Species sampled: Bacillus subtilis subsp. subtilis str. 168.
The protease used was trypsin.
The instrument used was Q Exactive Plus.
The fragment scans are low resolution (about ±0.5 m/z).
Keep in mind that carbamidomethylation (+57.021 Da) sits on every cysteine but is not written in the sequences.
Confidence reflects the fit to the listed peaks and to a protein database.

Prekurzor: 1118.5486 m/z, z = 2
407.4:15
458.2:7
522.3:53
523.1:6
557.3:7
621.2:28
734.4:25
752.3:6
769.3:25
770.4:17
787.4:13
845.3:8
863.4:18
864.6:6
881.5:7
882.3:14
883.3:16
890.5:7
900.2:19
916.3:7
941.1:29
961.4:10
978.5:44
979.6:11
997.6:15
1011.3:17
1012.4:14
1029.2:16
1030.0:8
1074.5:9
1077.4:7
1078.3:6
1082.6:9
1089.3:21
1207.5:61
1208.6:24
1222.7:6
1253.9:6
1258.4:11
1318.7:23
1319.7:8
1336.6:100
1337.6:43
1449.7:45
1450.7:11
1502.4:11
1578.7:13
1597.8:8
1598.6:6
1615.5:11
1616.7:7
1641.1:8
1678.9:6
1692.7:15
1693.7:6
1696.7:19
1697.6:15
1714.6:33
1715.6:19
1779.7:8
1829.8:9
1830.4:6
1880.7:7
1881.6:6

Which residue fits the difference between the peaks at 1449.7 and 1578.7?
The spacing comes out at 129.0. That corresponds to glutamate (E), residue mass 129.0.

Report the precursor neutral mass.
Subtract 1.00728 from the m/z and multiply the result by 2: 2235.083 Da.

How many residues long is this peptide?
19 residues.

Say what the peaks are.
522.3: y4
621.2: y5
734.4: y6
863.4: y7
978.5: y8
1207.5: y10
1336.6: y11
1449.7: y12
1578.7: y13
1692.7: y14
1779.7: y15
890.5: y15++
1880.7: y16
941.1: y16++
997.6: y17++
787.4: b7
1714.6: b15
1829.8: b16
961.4: y8-NH3
881.5: y15-H2O++
769.3: b7-H2O
882.3: b8-H2O
883.3: b8-NH3
1696.7: b15-H2O
523.1: y4 isotope
864.6: y7 isotope
979.6: y8 isotope
1208.6: y10 isotope
1337.6: y11 isotope
1450.7: y12 isotope
1693.7: y14 isotope
1697.6: b15-H2O isotope
1715.6: b15 isotope
1881.6: y16 isotope

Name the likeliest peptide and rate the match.
1. EIITSNEIETQDELVDM(ox)LK: very high, 99%